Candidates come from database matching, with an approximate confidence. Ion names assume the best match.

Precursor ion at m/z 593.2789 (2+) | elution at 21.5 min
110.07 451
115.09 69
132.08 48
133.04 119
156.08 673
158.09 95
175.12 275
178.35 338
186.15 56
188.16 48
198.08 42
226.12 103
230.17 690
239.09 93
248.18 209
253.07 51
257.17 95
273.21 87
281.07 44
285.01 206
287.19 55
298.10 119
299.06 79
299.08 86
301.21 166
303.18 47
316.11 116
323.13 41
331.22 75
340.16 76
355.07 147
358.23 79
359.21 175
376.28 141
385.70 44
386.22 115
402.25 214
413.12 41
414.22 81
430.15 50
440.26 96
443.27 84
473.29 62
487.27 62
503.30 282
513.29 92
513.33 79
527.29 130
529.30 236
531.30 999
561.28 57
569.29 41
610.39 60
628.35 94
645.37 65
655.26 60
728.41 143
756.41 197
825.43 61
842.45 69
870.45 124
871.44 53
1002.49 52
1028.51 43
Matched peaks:
m/z 156.08: y1 +H
m/z 316.11: y2 +C(+57.02)
m/z 430.15: y3 +N
m/z 655.26: y5 +PQ
m/z 301.21: b1 +(+229.16)-A
m/z 402.25: b2 +T
m/z 531.30: b3 +E
m/z 628.35: b4 +P
m/z 756.41: b5 +Q
m/z 870.45: b6 +N
m/z 298.10: y2-H2O
m/z 413.12: y3-NH3
m/z 513.29: b3-H2O
m/z 273.21: a1
m/z 503.30: a3
m/z 728.41: a5
m/z 842.45: a6
m/z 226.12: internal PQ
m/z 340.16: internal PQN
m/z 110.07: imm H
m/z 133.04: imm C(cam)
m/z 230.17: cleaved tag
Shortlist: {"(+229.16)-ATEPQNC(+57.02)H": 0.99}
Chemical formula: C45[13C]4H77N14[15N]O17S; Mass error: -1.2 ppm; Matched intensity: 55%; Cleavages seen: 7 of 7; Taxon: Mus musculus; Precursor neutral mass: 1184.543 Da; Specificity: one end was not made by the enzyme; Order not fixed by the main ion series: none

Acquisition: The study covers Homo sapiens and Mus musculus. Sample conditions: material: patient-derived xenograft tumor; clinical group: ER-positive breast cancer; fraction: 05. Proteins were proteolysed with trypsin. The measurements used LTQ Orbitrap as the mass spectrometer and HCD for fragmentation.